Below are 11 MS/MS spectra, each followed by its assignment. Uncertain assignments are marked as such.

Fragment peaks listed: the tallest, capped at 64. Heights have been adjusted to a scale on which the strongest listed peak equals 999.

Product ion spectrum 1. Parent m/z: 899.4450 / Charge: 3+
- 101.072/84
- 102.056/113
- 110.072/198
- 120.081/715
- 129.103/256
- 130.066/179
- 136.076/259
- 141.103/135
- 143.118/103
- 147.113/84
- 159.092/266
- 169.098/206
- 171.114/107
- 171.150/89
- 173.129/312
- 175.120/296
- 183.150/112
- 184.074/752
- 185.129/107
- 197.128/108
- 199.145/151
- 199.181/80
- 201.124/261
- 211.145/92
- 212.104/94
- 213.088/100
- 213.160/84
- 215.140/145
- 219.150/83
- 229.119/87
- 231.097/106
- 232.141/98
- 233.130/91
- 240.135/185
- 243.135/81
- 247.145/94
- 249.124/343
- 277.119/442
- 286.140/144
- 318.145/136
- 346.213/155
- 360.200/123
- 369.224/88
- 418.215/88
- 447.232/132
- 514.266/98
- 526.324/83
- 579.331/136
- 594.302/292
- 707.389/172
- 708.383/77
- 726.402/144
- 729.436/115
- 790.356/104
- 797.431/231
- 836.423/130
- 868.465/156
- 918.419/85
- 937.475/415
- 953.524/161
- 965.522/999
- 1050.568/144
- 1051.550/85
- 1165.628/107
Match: FEIEM[+15.9949]QWGHIGWSIPAAFGYALR isolated at M+1 - 85%
Modified residues: oxidation on M5 | Order not shown by the fragments: F1-E2, I3-W12, S13-I14, G19-L22
Explained peaks: 101.072 = Imm-Q | 102.056 = Imm-E | 110.072 = Imm-H | 120.081 = Imm-F | 136.076 = Imm-Y | 159.092 = Imm-W | 175.120 = y1 | 240.135 = internal PAA | 249.124 = a2 | 277.119 = b2 | 579.331 = y5 | 726.402 = y6 | 797.431 = y7 | 868.465 = y8 | 965.522 = y9 | 1165.628 = y11

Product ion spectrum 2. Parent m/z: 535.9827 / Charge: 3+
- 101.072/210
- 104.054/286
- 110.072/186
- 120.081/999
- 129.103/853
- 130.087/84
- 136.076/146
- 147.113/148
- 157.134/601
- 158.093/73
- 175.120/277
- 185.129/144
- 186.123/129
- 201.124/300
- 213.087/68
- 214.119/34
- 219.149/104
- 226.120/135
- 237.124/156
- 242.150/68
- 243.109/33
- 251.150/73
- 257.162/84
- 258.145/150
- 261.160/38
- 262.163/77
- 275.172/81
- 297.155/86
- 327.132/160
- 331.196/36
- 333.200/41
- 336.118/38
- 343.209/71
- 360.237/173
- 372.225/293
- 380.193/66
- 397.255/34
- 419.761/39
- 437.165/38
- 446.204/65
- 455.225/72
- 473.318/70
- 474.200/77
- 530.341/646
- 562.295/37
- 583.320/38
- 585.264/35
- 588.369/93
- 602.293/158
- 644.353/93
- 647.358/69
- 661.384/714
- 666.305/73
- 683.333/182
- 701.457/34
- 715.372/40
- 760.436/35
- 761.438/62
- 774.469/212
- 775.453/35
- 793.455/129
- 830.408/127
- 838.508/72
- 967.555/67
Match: ALQGGVIEHISLLQK - 98%
Modified residues: none | Order not shown by the fragments: A1-L2, Q3-I7, S11-L13
Explained peaks: 101.072 = Imm-Q | 110.072 = Imm-H | 129.103 = y1-H2O | 130.087 = y1-NH3 | 147.113 = y1 | 157.134 = a2 | 185.129 = b2 | 257.162 = y2-H2O | 258.145 = y2-NH3 | 275.172 = y2 | 419.761 = y7²⁺ | 588.369 = y5 | 701.457 = y6 | 838.508 = y7 | 967.555 = y8

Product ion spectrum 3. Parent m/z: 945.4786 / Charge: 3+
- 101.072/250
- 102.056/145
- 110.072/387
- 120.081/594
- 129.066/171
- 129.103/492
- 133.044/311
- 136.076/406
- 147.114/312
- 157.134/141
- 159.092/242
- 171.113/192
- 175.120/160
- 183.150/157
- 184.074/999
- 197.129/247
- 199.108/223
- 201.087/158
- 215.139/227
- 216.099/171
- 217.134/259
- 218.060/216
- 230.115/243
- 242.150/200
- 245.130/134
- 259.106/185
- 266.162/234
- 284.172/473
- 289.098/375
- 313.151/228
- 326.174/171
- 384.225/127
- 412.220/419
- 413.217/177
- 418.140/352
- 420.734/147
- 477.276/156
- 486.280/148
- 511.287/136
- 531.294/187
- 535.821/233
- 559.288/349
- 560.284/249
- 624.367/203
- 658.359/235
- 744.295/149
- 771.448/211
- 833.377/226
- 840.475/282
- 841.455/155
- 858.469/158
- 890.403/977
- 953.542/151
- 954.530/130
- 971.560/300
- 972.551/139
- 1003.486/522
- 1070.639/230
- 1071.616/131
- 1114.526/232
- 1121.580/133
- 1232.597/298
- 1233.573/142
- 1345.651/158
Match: FPTNVVLSLVC[+57.0215]GAELTQLGGSEFEHK isolated at M+2 - 95%
Modified residues: carbamidomethylation on C11 | Order not shown by the fragments: F1-P2, T3-V5, C11-L15, T16-Q17, G20-E22
Explained peaks: 101.072 = Imm-Q | 102.056 = Imm-E | 110.072 = Imm-H | 120.081 = Imm-F | 129.066 = internal GA | 129.103 = y1-H2O | 133.044 = Imm-C(cam) | 147.114 = y1 | 171.113 = internal LG | 197.129 = internal LT-H2O | 199.108 = internal PT | 201.087 = internal AE | 215.139 = internal LT | 216.099 = internal TN | 217.134 = a2 | 218.060 = internal C[+57.0215]G | 230.115 = internal TQ | 242.150 = internal QL | 245.130 = b2 | 266.162 = y2-H2O | 284.172 = y2 | 289.098 = internal C[+57.0215]GA | 313.151 = internal PTN | 412.220 = internal PTNV | 413.217 = y3 | 418.140 = internal C[+57.0215]GAE | 511.287 = internal PTNVV | 531.294 = a5 | 559.288 = b5 | 560.284 = y4 | 658.359 = b6 | 771.448 = b7 | 833.377 = y7 | 840.475 = b8-H2O | 841.455 = b8-NH3 | 858.469 = b8 | 890.403 = y8 | 953.542 = b9-H2O | 954.530 = b9-NH3 | 971.560 = b9 | 1003.486 = y9 | 1070.639 = b10 | 1114.526 = y10-NH3 | 1232.597 = y11

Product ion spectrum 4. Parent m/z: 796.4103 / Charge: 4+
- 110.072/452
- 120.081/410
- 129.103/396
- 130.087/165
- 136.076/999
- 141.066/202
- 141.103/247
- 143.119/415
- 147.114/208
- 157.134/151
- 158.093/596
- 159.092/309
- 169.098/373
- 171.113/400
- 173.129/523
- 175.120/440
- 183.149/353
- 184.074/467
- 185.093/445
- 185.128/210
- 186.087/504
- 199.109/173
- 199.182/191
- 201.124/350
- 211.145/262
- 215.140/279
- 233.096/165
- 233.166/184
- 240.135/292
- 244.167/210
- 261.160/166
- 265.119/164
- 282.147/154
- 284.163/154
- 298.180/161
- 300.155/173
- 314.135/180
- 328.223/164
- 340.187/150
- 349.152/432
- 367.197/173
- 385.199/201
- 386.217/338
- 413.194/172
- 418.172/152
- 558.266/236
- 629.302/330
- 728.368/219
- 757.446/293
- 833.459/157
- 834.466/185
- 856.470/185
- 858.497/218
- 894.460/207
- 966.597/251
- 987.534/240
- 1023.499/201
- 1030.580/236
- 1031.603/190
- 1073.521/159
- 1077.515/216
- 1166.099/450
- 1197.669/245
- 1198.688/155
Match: NAYSITTVPTTMLFQNGKEIDKVAGDNPR isolated at M+2 - 90%
Modified residues: none | Order not shown by the fragments: N1-A2, S4-V8, P9-L13, F14-D21, G25-D26, N27-P28
Explained peaks: 120.081 = Imm-F | 136.076 = Imm-Y | 158.093 = a2 | 175.120 = y1 | 186.087 = b2 | 282.147 = internal PTT-H2O | 298.180 = internal TVP | 300.155 = internal PTT | 349.152 = b3 | 386.217 = y3 | 418.172 = b4-H2O | 558.266 = y5 | 629.302 = y6 | 728.368 = y7 | 856.470 = y8 | 894.460 = y16²⁺ | 1166.099 = y21²⁺

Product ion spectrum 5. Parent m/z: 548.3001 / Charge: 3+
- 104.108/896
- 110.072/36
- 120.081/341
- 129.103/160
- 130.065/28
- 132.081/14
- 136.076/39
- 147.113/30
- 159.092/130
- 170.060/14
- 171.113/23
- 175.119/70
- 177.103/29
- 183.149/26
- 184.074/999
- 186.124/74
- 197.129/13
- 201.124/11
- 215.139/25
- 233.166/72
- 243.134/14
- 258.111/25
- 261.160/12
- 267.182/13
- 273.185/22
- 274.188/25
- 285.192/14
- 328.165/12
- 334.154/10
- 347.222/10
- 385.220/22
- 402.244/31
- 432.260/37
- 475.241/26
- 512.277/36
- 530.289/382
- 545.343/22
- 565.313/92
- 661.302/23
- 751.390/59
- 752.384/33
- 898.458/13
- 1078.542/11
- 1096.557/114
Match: LFGKVPTFWYNLR isolated at M+2 - 99%
Modified residues: none | Order not shown by the fragments: L1-F2, G3-V5, P6-T7, N11-L12
Explained peaks: 120.081 = Imm-F | 136.076 = Imm-Y | 159.092 = Imm-W | 175.119 = y1 | 233.166 = a2 | 261.160 = b2 | 285.192 = internal GKV | 385.220 = y3-NH3 | 402.244 = y3 | 432.260 = internal FGKV | 530.289 = b9-NH3²⁺ | 545.343 = b5 | 565.313 = y4 | 751.390 = y5 | 898.458 = y6 | 1078.542 = y8-H2O | 1096.557 = y8

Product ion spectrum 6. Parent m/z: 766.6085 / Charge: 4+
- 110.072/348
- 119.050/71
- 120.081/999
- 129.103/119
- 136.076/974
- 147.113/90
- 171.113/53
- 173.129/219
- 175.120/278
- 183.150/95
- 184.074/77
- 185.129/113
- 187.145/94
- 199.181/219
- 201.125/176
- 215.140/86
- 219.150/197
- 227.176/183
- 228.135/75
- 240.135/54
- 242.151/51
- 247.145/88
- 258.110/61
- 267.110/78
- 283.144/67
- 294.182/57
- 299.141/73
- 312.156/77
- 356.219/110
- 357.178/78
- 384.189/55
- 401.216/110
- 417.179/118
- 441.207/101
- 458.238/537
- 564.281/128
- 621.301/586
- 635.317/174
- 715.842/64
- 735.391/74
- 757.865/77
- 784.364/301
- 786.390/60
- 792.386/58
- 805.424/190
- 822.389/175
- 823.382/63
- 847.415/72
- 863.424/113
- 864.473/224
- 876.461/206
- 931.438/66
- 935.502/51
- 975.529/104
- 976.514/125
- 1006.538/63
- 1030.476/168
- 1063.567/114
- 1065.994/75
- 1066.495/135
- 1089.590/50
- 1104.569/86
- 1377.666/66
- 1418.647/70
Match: VFMTRPDALSC[+57.0215]VHEPFGDAFYYGPER isolated at M+2 - 90%
Modified residues: carbamidomethylation on C11 | Order not shown by the fragments: V1-F2, M3-D7, A8-V12, P15-D18, P24-E25
Explained peaks: 110.072 = Imm-H | 120.081 = Imm-F | 136.076 = Imm-Y | 173.129 = internal LS-CO | 175.120 = y1 | 185.129 = internal AL | 201.125 = internal LS | 219.150 = a2 | 247.145 = b2 | 267.110 = internal HE | 384.189 = y3-NH3 | 401.216 = y3 | 417.179 = internal PFGD | 441.207 = y4-NH3 | 458.238 = y4 | 621.301 = y5 | 757.865 = b13²⁺ | 784.364 = y6 | 822.389 = b14²⁺ | 847.415 = b7 | 931.438 = y7 | 1030.476 = b18²⁺ | 1065.994 = b19²⁺ | 1066.495 = b19²⁺+i | 1377.666 = b12 | 1418.647 = y12

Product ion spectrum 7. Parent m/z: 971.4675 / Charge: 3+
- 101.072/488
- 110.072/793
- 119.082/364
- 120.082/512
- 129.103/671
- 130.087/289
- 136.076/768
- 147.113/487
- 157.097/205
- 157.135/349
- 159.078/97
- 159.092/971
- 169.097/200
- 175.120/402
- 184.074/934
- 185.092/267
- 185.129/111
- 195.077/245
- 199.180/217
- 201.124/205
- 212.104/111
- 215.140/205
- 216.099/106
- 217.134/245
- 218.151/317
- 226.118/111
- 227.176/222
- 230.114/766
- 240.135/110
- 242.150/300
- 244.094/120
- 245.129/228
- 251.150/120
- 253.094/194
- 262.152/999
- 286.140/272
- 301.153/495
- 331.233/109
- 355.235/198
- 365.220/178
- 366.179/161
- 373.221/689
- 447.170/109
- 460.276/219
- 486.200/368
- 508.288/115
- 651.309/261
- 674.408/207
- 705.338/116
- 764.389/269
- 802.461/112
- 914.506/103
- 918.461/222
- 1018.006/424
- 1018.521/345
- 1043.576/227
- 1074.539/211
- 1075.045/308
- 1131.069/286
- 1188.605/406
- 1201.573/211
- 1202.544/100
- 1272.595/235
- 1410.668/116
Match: VSATEWMEYTGQPSWDLQQTIELAK isolated at M+1 - 85%
Modified residues: none | Order not shown by the fragments: V1-Q18, T20-I21
Explained peaks: 101.072 = Imm-Q | 129.103 = y1-H2O | 130.087 = y1-NH3 | 136.076 = Imm-Y | 147.113 = y1 | 159.092 = Imm-W | 169.097 = b2-H2O | 201.124 = y2-NH3 | 218.151 = y2 | 240.135 = b3-H2O | 331.233 = y3 | 447.170 = internal EWM | 460.276 = y4 | 486.200 = internal PSWD | 674.408 = y6 | 802.461 = y7

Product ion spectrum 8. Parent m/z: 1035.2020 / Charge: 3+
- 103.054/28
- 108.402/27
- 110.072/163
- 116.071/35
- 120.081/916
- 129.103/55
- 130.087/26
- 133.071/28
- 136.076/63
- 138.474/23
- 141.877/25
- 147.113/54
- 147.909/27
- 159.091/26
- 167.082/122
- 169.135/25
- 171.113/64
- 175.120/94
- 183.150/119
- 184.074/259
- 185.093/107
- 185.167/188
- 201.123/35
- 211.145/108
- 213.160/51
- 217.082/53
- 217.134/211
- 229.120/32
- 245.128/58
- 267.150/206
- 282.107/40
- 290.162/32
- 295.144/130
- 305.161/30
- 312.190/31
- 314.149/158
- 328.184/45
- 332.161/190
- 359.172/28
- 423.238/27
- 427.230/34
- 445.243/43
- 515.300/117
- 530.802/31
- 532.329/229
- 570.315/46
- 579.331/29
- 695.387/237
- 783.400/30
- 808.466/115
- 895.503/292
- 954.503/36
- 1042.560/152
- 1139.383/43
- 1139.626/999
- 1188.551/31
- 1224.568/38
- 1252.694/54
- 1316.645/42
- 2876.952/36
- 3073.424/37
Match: FFSNGLDLTHALSDPSFLPFSLYPLFR isolated at M+2 - 85%
Modified residues: none | Order not shown by the fragments: S3-L12, S13-F17, P24-F26
Explained peaks: 110.072 = Imm-H | 120.081 = Imm-F | 136.076 = Imm-Y | 167.082 = internal PS-H2O | 171.113 = internal GL | 175.120 = y1 | 183.150 = internal LP-CO | 185.093 = internal PS | 201.123 = internal LS | 211.145 = internal LP | 217.134 = internal PF-CO | 229.120 = internal LD | 245.128 = internal PF | 267.150 = a2 | 295.144 = b2 | 305.161 = y2-NH3 | 314.149 = internal PSF-H2O | 332.161 = internal PSF | 423.238 = internal LTHA | 445.243 = internal PSFL | 515.300 = y4-NH3 | 532.329 = y4 | 570.315 = y9²⁺ | 695.387 = y5 | 808.466 = y6 | 895.503 = y7 | 1042.560 = y8 | 1139.626 = y9 | 1252.694 = y10 | 1316.645 = b12

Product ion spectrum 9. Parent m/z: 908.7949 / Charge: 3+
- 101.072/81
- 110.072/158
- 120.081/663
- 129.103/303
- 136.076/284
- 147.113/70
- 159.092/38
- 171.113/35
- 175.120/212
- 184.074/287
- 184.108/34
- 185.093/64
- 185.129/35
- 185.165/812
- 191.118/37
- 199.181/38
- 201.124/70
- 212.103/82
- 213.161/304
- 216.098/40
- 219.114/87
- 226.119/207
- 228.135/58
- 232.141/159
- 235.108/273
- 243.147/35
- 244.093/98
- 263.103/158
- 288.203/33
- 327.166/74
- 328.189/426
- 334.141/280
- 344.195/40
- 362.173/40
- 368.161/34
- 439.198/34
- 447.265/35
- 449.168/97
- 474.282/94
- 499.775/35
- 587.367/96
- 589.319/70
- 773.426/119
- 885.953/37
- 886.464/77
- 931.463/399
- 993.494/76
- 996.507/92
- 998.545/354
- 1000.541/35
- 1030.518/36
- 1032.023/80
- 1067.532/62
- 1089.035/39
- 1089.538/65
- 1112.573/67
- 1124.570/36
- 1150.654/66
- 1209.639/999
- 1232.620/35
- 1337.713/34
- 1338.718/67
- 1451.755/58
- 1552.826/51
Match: LVDFADAGYFATN[+0.9840]KPNPQGEIWLR isolated at M+1 - 55% / LVDFADAGYFATNKPNPQGEIWLR isolated at M+2 - 35%
A deamidated peptide is hard to tell from a heavier isotope of the unmodified one.
Explained peaks, taking the likeliest candidate: 101.072 = Imm-Q | 120.081 = Imm-F | 136.076 = Imm-Y | 159.092 = Imm-W | 175.120 = y1 | 184.108 = internal PN-CO | 185.165 = a2 | 191.118 = internal FA-CO | 212.103 = internal PN | 213.161 = b2 | 219.114 = internal FA | 226.119 = internal PQ | 235.108 = internal DF-CO | 244.093 = internal DAG | 263.103 = internal DF | 288.203 = y2 | 328.189 = b3 | 334.141 = internal DFA | 362.173 = internal VDF | 368.161 = internal GYF | 439.198 = internal AGYF | 449.168 = internal DFAD | 474.282 = y3 | 499.775 = y8²⁺ | 587.367 = y4 | 773.426 = y6 | 886.464 = y15²⁺ | 996.507 = y17²⁺ | 998.545 = y8 | 1032.023 = y18²⁺ | 1089.538 = y19²⁺ | 1112.573 = y9 | 1209.639 = y10 | 1337.713 = y11 | 1338.718 = y11+i

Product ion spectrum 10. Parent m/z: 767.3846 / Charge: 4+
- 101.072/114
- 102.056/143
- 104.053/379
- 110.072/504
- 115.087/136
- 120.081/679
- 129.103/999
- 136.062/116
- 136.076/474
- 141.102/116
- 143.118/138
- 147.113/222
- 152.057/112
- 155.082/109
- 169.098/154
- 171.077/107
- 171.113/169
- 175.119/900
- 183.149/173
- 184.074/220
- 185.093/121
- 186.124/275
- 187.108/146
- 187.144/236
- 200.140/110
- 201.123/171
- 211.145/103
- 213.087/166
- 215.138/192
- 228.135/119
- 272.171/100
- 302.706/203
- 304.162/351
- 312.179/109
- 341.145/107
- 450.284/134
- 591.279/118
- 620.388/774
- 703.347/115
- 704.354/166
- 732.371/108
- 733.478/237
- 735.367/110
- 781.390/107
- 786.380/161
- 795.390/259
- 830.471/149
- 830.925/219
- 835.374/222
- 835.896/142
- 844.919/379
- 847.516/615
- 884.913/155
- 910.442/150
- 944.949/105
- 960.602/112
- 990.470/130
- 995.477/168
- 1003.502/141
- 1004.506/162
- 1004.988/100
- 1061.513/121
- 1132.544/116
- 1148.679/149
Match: DDGPVRPSSRGPTT[+79.9663]PSVMSTLNLGLFKR isolated at M+1 - 40% / DDGPVRPS[+79.9663]SRGPTTPSVMSTLNLGLFKR isolated at M+1 - 20% / DDGPVRPSS[+79.9663]RGPTTPSVMSTLNLGLFKR isolated at M+1 - 15% / DDGPVRPSSRGPT[+79.9663]TPSVMSTLNLGLFKR isolated at M+1 - 10%
The site of the modification is ambiguous.
Explained peaks, taking the likeliest candidate: 104.053 = Imm-M | 120.081 = Imm-F | 175.119 = y1 | 450.284 = y3 | 620.388 = y5 | 703.347 = b14-H3PO4²⁺ | 733.478 = y6 | 795.390 = b16-H3PO4²⁺ | 835.374 = b16-H2O²⁺ | 844.919 = b17-H3PO4²⁺ | 847.516 = y7 | 884.913 = b17-H2O²⁺ | 910.442 = b18-H3PO4²⁺ | 960.602 = y8 | 1148.679 = y10

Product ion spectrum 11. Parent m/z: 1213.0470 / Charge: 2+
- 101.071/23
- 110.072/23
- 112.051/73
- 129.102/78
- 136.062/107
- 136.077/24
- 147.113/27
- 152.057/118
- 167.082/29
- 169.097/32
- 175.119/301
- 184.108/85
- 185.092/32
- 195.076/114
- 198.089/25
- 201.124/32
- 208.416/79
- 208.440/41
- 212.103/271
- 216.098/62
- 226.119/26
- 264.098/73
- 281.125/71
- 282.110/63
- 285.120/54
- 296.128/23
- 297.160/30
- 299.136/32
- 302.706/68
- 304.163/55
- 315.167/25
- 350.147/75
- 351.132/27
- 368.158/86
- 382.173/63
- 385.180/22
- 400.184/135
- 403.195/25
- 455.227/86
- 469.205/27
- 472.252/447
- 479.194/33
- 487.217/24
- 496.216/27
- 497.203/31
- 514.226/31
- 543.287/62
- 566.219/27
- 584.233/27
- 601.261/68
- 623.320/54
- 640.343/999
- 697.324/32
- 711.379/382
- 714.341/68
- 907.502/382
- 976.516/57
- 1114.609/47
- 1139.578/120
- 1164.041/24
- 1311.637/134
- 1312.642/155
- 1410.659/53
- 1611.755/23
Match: NPSSQSLNSVGDYS[+79.9663]PVAPAPAER isolated at M+2 - 99%
Modified residues: phosphorylation on S14 | Order not shown by the fragments: N1-P2, S4-Q5, N8-S14, P15-V16, P20-A21
Explained peaks: 101.071 = Imm-Q | 136.077 = Imm-Y | 167.082 = internal PS-H2O | 169.097 = internal AP | 175.119 = y1 | 184.108 = a2 | 185.092 = internal PS | 195.076 = b2-NH3 | 198.089 = internal SQ-H2O | 201.124 = internal SL | 212.103 = b2 | 216.098 = internal SQ | 281.125 = b3-H2O | 282.110 = b3-NH3 | 299.136 = b3 | 304.163 = y2 | 315.167 = internal SLN | 368.158 = b4-H2O | 400.184 = internal PSSQ | 455.227 = y4-NH3 | 472.252 = y4 | 487.217 = internal PSSQS | 496.216 = b5-H2O | 497.203 = b5-NH3 | 514.226 = b5 | 543.287 = y5 | 584.233 = b6-NH3 | 601.261 = b6 | 623.320 = y6-NH3 | 640.343 = y6 | 697.324 = b7-NH3 | 711.379 = y7 | 714.341 = b7 | 907.502 = y9 | 976.516 = y10-H3PO4 | 1139.578 = y11-H3PO4 | 1311.637 = y13-H3PO4 | 1312.642 = y13-H3PO4+i

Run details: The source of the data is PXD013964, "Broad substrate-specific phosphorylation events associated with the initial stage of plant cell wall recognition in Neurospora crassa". The sample was sourced from Neurospora crassa. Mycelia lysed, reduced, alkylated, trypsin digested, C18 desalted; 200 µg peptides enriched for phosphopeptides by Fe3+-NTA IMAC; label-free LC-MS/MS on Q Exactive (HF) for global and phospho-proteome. Proteolytic enzyme: trypsin.